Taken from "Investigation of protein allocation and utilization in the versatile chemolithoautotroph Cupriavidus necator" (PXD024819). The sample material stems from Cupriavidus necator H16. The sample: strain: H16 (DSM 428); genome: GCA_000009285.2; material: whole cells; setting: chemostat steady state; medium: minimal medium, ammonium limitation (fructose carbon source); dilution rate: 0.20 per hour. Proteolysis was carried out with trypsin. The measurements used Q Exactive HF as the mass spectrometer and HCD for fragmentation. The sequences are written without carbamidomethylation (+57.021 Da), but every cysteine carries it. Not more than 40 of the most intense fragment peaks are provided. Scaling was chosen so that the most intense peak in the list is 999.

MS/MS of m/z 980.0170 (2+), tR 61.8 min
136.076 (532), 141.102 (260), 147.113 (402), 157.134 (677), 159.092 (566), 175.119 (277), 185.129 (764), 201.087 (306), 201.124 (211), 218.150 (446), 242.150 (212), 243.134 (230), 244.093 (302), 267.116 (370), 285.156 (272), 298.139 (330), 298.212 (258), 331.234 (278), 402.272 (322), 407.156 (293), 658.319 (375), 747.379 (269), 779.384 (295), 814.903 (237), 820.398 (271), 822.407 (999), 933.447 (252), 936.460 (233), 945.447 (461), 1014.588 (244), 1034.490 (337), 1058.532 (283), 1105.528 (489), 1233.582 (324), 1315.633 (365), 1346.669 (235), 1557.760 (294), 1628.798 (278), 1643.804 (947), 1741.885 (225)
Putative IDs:
  REMTALQDLGAELEALAK (prob. 0.90)
Modifications: none
Elemental formula: C83H143N23O29S
Calculated mass: 1958.0143 Da
Precursor error: +2.6 ppm
Matched intensity: 33%
Bond coverage: 7 of 17
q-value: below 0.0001
From protein: Dual-action ribosomal maturation protein DarP (darP, Q0K886)
Precursor neutral mass: 1958.019 Da
Residues whose order the peaks leave open: R1-D8, G10-E12, L13-E14
Assigned peaks: 147.113 y1 +K, 218.150 y2 +A, 331.234 y3 +L, 402.272 y4 +A, 1014.588 y10, 945.447 b8, 1058.532 b9 +L, 1315.633 b12 +GAE, 658.319 b12^2+, 1557.760 b14 +LE, 779.384 b14^2+, 1628.798 b15 +A, 814.903 b15^2+, 1741.885 b16 +L, 201.124 y2-17, 242.150 int(LGA)